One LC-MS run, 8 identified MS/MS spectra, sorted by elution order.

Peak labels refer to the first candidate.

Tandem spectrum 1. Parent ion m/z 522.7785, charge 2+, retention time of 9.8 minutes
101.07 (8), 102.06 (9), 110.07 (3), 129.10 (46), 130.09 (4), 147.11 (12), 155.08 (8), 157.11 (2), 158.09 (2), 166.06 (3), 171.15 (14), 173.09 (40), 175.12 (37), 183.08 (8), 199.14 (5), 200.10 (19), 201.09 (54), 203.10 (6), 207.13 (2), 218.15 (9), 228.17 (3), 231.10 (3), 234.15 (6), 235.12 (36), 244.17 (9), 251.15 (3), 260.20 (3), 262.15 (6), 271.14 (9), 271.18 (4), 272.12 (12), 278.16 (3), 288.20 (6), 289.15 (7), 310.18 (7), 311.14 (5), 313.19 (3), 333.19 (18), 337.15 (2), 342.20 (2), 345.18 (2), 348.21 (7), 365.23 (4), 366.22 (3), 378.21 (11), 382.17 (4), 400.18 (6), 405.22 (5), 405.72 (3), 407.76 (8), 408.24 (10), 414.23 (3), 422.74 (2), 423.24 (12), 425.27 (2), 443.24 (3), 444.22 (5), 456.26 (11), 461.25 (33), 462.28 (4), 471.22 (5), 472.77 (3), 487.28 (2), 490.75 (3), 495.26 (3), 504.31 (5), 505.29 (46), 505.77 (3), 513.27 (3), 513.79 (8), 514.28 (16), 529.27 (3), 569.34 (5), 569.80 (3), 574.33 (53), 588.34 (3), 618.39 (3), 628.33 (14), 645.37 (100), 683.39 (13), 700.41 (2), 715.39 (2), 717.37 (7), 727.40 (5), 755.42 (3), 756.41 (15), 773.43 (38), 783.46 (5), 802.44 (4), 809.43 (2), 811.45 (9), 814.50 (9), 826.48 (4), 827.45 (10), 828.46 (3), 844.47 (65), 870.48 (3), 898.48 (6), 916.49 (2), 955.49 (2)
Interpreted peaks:
175.12	y1 +R
262.15	y2 +S
333.19	y3 +A
461.25	y4 +Q
574.33	y5 +L
645.37	y6 +A
773.43	y7 +Q
844.47	y8 +A
422.74	y8^2
201.09	b2 +AE
272.12	b3 +A
400.18	b4 +Q
471.22	b5 +A
157.11	y1-H2O
158.09	y1-NH3
443.24	y4-H2O
444.22	y4-NH3
755.42	y7-H2O
756.41	y7-NH3
378.21	y7-H2O^2
827.45	y8-NH3
414.23	y8-NH3^2
955.49	y9-H2O
183.08	b2-H2O
382.17	b4-H2O
173.09	a2
200.10	int AQ
271.14	int AQA
313.19	int QAL
101.07	Q immonium
102.06	E immonium
Interpretation: AEAQALQASR
Confidence in the match: 0.99
Theoretical neutral mass: 1043.5360 Da
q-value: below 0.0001
Protein match: tRNA_anti-like (DVU_1121, Q72D10)
Residues: 99-108
Another precursor seems to contribute: RGIELNQSK (2+, m/z 522.80): y1 147.11, y2 234.15, b4 456.26, b5 569.34, b6 683.39, b7 811.45, b8 898.48

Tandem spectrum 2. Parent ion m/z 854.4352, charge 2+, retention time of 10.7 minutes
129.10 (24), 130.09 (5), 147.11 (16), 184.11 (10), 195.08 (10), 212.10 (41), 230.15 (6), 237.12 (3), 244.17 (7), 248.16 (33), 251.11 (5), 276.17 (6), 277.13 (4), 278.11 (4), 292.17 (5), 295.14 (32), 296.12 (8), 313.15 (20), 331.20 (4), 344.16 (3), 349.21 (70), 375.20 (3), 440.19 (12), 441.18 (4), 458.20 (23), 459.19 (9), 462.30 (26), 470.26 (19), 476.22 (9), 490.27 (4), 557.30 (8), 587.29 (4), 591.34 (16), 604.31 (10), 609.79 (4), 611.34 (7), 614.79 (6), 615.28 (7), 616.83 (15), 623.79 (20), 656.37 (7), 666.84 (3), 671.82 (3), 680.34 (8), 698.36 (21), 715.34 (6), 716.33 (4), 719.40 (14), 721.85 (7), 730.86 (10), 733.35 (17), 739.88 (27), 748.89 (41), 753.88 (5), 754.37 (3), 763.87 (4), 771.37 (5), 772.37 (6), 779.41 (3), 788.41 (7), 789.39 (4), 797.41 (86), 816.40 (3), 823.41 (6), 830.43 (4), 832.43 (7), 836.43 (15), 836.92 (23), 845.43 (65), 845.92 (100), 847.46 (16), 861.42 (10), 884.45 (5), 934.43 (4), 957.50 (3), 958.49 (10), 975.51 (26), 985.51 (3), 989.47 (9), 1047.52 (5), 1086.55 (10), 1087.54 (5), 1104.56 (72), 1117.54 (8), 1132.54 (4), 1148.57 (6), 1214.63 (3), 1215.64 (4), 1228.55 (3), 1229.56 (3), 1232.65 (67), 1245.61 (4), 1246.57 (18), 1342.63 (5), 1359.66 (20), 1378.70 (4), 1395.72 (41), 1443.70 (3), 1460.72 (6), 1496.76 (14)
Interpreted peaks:
147.11	y1 +K
248.16	y2 +T
349.21	y3 +T
462.30	y4 +I
591.34	y5 +E
719.40	y6 +Q
847.46	y7 +Q
975.51	y8 +Q
1104.56	y9 +E
1232.65	y10 +K
616.83	y10^2
1395.72	y11 +Y
698.36	y11^2
1496.76	y12 +T
748.89	y12^2
797.41	y13^2 +P
212.10	b2 +NP
313.15	b3 +T
476.22	b4 +Y
604.31	b5 +K
733.35	b6 +E
861.42	b7 +Q
989.47	b8 +Q
1117.54	b9 +Q
1246.57	b10 +E
623.79	b10^2
1359.66	b11 +I
680.34	b11^2
1460.72	b12 +T
730.86	b12^2
129.10	y1-H2O
130.09	y1-NH3
230.15	y2-H2O
331.20	y3-H2O
830.43	y7-NH3
957.50	y8-H2O
958.49	y8-NH3
1086.55	y9-H2O
1087.54	y9-NH3
1215.64	y10-NH3
1378.70	y11-NH3
739.88	y12-H2O^2
788.41	y13-H2O^2
195.08	b2-NH3
295.14	b3-H2O
296.12	b3-NH3
458.20	b4-H2O
459.19	b4-NH3
715.34	b6-H2O
716.33	b6-NH3
1229.56	b10-NH3
614.79	b10-H2O^2
615.28	b10-NH3^2
1342.63	b11-NH3
671.82	b11-NH3^2
721.85	b12-H2O^2
772.37	b13-H2O^2
184.11	a2
845.43	p-H2O^2
845.92	p-NH3^2
292.17	int YK
490.27	int PTYK
Interpretation: NPTYKEQQQEITTK
Confidence in the match: 0.99
Theoretical neutral mass: 1706.8475 Da
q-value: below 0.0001
Protein match: Tryptophan--tRNA ligase (trpS, Q72FS1)
Residues: 110-123

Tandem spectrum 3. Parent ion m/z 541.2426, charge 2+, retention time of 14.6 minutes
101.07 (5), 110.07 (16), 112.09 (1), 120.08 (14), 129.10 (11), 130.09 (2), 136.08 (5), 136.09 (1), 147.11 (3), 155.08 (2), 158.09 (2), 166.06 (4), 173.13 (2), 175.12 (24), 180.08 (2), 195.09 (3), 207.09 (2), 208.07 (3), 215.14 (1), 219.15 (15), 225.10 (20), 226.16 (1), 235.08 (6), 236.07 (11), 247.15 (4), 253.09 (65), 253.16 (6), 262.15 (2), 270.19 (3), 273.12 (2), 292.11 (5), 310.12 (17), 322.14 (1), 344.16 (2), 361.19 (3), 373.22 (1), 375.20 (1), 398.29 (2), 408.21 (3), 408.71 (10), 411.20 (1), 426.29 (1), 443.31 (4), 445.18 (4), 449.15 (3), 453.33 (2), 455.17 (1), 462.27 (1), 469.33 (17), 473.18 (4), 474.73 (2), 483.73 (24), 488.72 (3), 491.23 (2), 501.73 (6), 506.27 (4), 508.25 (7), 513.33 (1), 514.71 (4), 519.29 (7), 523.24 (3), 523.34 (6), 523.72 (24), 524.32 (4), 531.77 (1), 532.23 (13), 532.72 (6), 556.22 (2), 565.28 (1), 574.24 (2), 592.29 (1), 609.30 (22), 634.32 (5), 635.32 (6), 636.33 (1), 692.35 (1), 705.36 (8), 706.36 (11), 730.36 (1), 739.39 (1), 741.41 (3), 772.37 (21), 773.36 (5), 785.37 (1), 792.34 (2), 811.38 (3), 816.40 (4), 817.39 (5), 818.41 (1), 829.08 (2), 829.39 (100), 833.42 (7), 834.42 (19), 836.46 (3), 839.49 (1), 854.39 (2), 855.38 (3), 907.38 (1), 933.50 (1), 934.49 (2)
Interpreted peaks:
175.12	y1 +R
361.19	y3 +AD
508.25	y4 +F
609.30	y5 +T
772.37	y6 +Y
829.39	y7 +G
483.73	y8^2 +H
253.09	b2 +DH
310.12	b3 +G
473.18	b4 +Y
792.34	b7 +TFA
158.09	y1-NH3
273.12	y2-NH3
344.16	y3-NH3
811.38	y7-H2O
235.08	b2-H2O
292.11	b3-H2O
455.17	b4-H2O
556.22	b5-H2O
225.10	a2
445.18	a4
532.72	p-NH3^2
195.09	int HG
322.14	int GYT
110.07	H immonium
112.09	R-NH3 immonium
120.08	F immonium
136.08	Y immonium
Interpretation: DHGYTFADR
Confidence in the match: 0.99
Theoretical neutral mass: 1080.4625 Da
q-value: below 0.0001
Protein match: TPR/GGDEF domain protein (DVU_2763, Q727U1)
Residues: 271-279
Another precursor seems to contribute: FVQADGSLSR (2+, m/z 540.28): b2 247.15, y2 262.15, b3 375.20, y4 462.27, y5 519.29, y6 634.32, y7 705.36, b8 818.41, y8 833.42

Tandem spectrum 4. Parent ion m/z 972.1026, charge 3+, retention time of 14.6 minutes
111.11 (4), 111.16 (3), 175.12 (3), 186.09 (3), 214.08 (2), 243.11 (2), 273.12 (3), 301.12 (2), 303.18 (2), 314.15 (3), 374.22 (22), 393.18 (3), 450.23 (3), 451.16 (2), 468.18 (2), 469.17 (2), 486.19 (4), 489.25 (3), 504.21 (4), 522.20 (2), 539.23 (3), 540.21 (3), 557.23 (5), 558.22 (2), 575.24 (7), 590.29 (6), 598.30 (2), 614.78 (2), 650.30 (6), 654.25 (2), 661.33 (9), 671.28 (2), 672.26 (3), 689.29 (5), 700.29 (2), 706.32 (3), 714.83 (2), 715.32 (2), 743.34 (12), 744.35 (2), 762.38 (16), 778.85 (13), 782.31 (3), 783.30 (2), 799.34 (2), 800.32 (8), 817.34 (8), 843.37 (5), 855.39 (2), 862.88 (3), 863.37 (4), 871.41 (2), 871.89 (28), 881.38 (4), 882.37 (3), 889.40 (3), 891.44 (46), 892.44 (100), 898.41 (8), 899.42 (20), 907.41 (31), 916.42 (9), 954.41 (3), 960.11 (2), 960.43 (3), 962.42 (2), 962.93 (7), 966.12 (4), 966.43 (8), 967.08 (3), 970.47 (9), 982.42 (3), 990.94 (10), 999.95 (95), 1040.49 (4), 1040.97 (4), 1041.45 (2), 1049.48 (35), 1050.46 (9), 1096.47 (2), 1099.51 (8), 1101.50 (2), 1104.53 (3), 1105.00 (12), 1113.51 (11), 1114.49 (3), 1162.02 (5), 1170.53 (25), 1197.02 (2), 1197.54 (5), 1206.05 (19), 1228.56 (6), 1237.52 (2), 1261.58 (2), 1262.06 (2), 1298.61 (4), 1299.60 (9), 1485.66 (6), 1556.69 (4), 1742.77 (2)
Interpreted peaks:
175.12	y1 +R
303.18	y3 +GA
374.22	y4 +A
489.25	y5 +D
590.29	y6 +T
661.33	y7 +A
762.38	y8 +T
970.47	y10 +AH
1099.51	y11 +E
1228.56	y12 +E
614.78	y12^2
1299.60	y13 +A
650.30	y13^2
714.83	y14^2 +E
1485.66	y15 +G
743.34	y15^2
1556.69	y16 +A
778.85	y16^2
843.37	y17^2 +E
1742.77	y18 +G
871.89	y18^2
907.41	y19^2 +A
999.95	y21^2 +GQ
1049.48	y22^2 +V
1113.51	y23^2 +Q
1170.53	y24^2 +N
1206.05	y25^2 +A
504.21	b6
575.24	b7 +A
689.29	b8 +N
817.34	b9 +Q
916.42	b10 +V
1101.50	b12 +GQ
706.32	y14-NH3^2
862.88	y18-H2O^2
863.37	y18-NH3^2
962.42	y20-H2O^2
962.93	y20-NH3^2
990.94	y21-H2O^2
1040.97	y22-NH3^2
1105.00	y23-NH3^2
1162.02	y24-NH3^2
1197.54	y25-NH3^2
1261.58	y26-NH3^2
214.08	b3-H2O
301.12	b4-H2O
557.23	b7-H2O
558.22	b7-NH3
671.28	b8-H2O
672.26	b8-NH3
799.34	b9-H2O
800.32	b9-NH3
898.41	b10-H2O
966.43	p-NH3^3
186.09	int GQ
243.11	int NQ
273.12	int SGQ
314.15	int QAN
Interpretation: GSSSGQANQVGQAGEAGEAEEAHTATDAGAR
Confidence in the match: 0.99
Theoretical neutral mass: 2913.2721 Da
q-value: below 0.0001
Protein match: Sulfate permease, putative (DVU_0053, Q72G10)
Residues: 20-50

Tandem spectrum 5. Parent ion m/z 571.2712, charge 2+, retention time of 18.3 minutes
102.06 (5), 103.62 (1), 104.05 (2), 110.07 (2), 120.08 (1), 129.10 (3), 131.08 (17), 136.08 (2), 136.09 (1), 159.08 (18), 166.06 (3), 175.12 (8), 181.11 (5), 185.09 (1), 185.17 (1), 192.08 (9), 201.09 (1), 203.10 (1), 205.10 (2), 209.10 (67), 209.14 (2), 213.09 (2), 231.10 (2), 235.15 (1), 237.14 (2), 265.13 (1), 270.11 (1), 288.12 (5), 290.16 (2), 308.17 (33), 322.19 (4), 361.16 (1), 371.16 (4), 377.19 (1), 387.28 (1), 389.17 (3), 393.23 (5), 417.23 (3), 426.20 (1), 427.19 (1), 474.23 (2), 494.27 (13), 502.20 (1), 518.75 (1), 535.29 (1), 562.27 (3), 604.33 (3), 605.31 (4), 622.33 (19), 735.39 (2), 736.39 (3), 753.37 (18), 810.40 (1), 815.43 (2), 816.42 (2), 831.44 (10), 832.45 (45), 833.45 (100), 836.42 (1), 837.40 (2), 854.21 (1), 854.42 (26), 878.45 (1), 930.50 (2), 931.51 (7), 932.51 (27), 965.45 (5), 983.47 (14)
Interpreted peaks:
175.12	y1 +R
322.19	y2 +F
393.23	y3 +A
494.27	y4 +T
622.33	y5 +Q
753.37	y6 +M
377.19	y6^2
854.42	y7 +T
983.47	y8 +E
159.08	b2 +SA
288.12	b3 +E
389.17	b4 +T
605.31	y5-NH3
836.42	y7-H2O
837.40	y7-NH3
965.45	y8-H2O
518.75	y9-H2O^2
270.11	b3-H2O
371.16	b4-H2O
502.20	b5-H2O
131.08	a2
361.16	int TMQ
102.06	E immonium
104.05	M immonium
120.08	F immonium
Interpretation: SAETMQTAFR
Confidence in the match: 0.99
Theoretical neutral mass: 1140.5234 Da
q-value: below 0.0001
Protein match: Methionine synthase (DVU_1585, Q72BP9)
Residues: 659-668

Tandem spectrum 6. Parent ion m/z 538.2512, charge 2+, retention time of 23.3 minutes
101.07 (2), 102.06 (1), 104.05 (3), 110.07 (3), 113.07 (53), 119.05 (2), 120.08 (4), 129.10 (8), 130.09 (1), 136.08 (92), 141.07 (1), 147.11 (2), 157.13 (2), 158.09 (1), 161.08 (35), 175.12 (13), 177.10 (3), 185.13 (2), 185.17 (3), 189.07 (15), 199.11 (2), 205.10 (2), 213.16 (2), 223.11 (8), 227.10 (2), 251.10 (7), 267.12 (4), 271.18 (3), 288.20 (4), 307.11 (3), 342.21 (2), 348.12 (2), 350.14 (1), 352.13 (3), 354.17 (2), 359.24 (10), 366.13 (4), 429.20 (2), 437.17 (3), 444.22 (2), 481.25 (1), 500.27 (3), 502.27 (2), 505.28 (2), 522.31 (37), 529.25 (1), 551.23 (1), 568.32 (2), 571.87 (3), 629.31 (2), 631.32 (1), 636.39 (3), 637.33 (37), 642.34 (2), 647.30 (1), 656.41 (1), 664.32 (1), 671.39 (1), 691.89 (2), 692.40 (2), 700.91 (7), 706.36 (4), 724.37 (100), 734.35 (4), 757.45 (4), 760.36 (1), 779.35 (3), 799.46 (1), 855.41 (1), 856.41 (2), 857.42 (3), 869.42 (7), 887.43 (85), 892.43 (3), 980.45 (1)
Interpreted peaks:
175.12	y1 +R
288.20	y2 +L
359.24	y3 +A
522.31	y4 +Y
637.33	y5 +D
724.37	y6 +S
887.43	y7 +Y
444.22	y7^2
189.07	b2 +GM
352.13	b3 +Y
158.09	y1-NH3
271.18	y2-NH3
342.21	y3-NH3
505.28	y4-NH3
706.36	y6-H2O
869.42	y7-H2O
161.08	a2
157.13	int AL-CO
185.13	int AL
223.11	int YS-CO
251.10	int YS
348.12	int YSD-H2O
350.14	int DYA
366.13	int YSD
437.17	int SDYA
104.05	M immonium
136.08	Y immonium
Interpretation: GMYSDYALR
Confidence in the match: 0.99
Theoretical neutral mass: 1074.4804 Da
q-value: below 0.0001
Protein match: protein-glutamate O-methyltransferase (cheR-2, Q72AC1)
Residues: 173-181

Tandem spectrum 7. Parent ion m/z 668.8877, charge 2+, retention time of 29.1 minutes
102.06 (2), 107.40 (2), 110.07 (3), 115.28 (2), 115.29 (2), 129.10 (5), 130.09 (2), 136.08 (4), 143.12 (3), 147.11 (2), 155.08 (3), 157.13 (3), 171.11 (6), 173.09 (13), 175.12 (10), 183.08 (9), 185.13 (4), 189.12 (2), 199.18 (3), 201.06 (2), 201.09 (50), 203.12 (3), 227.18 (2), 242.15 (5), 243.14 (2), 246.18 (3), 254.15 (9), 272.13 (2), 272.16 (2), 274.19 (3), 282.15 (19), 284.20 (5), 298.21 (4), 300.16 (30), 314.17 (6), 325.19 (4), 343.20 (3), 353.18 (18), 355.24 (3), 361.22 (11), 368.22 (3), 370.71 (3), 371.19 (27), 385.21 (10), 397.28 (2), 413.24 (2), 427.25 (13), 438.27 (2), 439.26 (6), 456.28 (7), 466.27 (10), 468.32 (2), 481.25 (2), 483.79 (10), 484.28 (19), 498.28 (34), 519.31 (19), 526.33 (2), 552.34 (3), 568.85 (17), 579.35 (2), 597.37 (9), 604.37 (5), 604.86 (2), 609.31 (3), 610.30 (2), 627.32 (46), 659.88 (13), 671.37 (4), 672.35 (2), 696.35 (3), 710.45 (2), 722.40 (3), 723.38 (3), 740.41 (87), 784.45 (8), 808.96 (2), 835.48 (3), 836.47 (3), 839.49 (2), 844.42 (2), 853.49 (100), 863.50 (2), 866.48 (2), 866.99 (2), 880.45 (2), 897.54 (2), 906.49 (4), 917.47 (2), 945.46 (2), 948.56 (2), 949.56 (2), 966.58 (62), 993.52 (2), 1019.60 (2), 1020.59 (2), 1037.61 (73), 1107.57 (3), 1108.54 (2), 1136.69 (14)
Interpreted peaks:
175.12	y1 +R
274.19	y2 +V
361.22	y3 +S
498.28	y4 +H
627.32	y5 +E
740.41	y6 +L
370.71	y6^2
853.49	y7 +L
427.25	y7^2
966.58	y8 +L
483.79	y8^2
1037.61	y9 +A
519.31	y9^2
1136.69	y10 +V
568.85	y10^2
604.37	y11^2 +A
201.09	b2 +EA
300.16	b3 +V
371.19	b4 +A
484.28	b5 +L
597.37	b6 +L
710.45	b7 +L
839.49	b8 +E
481.25	y4-NH3
609.31	y5-H2O
610.30	y5-NH3
722.40	y6-H2O
723.38	y6-NH3
835.48	y7-H2O
836.47	y7-NH3
948.56	y8-H2O
1019.60	y9-H2O
1020.59	y9-NH3
183.08	b2-H2O
282.15	b3-H2O
353.18	b4-H2O
466.27	b5-H2O
579.35	b6-H2O
102.06	a1
173.09	a2
272.16	a3
343.20	a4
456.28	a5
659.88	p-H2O^2
143.12	int AV-CO
157.13	int AL-CO
171.11	int AV
185.13	int AL
199.18	int LL-CO
227.18	int LL
242.15	int AVA
243.14	int LE
284.20	int VAL
298.21	int ALL
355.24	int AVAL
397.28	int VALL
110.07	H immonium
949.56	y8-H2O 13C
Interpretation: EAVALLLEHSVR
Confidence in the match: 0.99
Theoretical neutral mass: 1335.7510 Da
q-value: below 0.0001
Protein match: endopeptidase La (DVU_1472, Q72C12)
Residues: 494-505

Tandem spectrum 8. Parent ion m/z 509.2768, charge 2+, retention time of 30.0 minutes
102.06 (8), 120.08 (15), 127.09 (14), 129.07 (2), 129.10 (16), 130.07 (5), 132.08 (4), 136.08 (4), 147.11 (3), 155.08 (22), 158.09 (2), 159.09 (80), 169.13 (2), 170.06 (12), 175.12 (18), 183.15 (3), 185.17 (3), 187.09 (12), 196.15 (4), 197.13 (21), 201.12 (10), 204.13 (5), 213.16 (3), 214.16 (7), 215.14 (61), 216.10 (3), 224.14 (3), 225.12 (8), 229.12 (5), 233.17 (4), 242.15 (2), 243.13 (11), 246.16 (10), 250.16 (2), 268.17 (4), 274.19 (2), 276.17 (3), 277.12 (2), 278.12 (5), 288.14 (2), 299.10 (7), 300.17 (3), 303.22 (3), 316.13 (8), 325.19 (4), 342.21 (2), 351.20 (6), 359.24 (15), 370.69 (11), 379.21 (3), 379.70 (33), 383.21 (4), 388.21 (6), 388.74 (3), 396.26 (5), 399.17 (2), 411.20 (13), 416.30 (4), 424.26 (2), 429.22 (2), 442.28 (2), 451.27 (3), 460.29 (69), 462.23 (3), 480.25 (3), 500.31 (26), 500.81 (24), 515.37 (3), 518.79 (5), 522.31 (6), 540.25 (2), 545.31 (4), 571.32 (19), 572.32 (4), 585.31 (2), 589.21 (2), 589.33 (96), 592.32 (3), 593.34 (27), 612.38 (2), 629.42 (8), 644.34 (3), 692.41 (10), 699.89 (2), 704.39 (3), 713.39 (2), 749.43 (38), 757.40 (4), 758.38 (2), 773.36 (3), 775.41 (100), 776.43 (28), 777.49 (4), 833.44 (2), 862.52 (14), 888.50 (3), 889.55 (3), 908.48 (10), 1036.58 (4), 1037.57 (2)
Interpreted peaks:
175.12	y1 +R
246.16	y2 +A
359.24	y3 +L
460.29	y4 +T
589.33	y5 +E
775.41	y6 +W
388.21	y6^2
888.50	y7 +L
243.13	b2 +EL
429.22	b3 +W
158.09	y1-NH3
342.21	y3-NH3
442.28	y4-H2O
571.32	y5-H2O
757.40	y6-H2O
758.38	y6-NH3
379.21	y6-H2O^2
379.70	y6-NH3^2
225.12	b2-H2O
411.20	b3-H2O
540.25	b4-H2O
102.06	a1
215.14	a2
288.14	int WE-CO
300.17	int LW
316.13	int WE
159.09	W immonium
Interpretation: ELWETLAR
Confidence in the match: 0.99
Theoretical neutral mass: 1016.5291 Da
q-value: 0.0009
Protein match: DnaJ protein, putative (DVU_1876, Q72AW4)
Residues: 299-306
Another precursor seems to contribute: GPLGVAAYLR (2+, m/z 508.80): b2 155.08, b3 268.17, b4 325.19, b5 424.26, y3 451.27, y4 522.31, y5 593.34, y6 692.41, y7 749.43, y8 862.52

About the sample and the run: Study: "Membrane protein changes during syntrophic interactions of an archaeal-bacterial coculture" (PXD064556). The study covers Nitratidesulfovibrio vulgaris str. Hildenborough and Methanococcus maripaludis S2. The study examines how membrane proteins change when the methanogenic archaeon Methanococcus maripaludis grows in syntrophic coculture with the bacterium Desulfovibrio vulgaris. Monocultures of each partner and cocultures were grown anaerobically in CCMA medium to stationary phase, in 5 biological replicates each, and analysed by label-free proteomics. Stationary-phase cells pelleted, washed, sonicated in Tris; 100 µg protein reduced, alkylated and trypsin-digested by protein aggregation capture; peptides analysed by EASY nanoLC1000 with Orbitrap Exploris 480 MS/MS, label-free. Conditions of this sample: material: whole cells; medium: CCMA medium, anaerobic, 37 °C; time: stationary phase. The enzyme used for digestion was trypsin. Instrument: Orbitrap Exploris 480 (fragmentation by HCD).